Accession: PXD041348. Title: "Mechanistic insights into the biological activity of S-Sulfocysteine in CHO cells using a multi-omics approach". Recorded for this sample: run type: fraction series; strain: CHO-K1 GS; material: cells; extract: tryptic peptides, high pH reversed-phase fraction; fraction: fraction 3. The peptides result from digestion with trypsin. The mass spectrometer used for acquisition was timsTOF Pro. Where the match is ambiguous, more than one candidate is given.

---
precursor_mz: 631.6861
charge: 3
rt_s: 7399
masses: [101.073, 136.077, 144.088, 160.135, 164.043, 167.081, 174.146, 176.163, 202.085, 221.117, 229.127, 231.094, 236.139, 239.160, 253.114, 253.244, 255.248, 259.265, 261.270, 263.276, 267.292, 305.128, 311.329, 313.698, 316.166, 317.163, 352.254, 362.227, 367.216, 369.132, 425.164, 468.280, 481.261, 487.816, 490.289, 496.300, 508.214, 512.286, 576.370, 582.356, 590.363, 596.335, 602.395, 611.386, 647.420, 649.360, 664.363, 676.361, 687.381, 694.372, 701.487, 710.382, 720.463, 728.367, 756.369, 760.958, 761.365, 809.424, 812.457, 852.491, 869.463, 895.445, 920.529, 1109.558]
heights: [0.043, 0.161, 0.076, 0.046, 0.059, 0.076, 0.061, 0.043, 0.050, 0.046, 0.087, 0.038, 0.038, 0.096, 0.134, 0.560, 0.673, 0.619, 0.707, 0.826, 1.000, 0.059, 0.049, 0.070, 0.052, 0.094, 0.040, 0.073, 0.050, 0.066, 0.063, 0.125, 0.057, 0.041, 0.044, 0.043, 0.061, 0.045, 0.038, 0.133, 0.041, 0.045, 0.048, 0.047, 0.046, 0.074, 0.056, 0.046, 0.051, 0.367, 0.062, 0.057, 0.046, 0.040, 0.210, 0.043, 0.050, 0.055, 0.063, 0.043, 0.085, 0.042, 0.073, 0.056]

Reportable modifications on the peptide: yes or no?
Yes, it has a TMTpro tag on the N-terminus, carbamidomethylation on C3 and a TMTpro tag on K10.

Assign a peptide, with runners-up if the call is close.
1) [+304.2071]-YQC[+57.0215]IVLTEMK[+304.2071] (0.99)

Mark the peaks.
136.08 = immonium Y, 468.28 = b1, 582.36 = y2, 596.34 = b2, 649.36 = y8^2, 694.37 = y3-NH3, 728.37 = a3, 756.37 = b3, 812.46 = y4, 869.46 = b4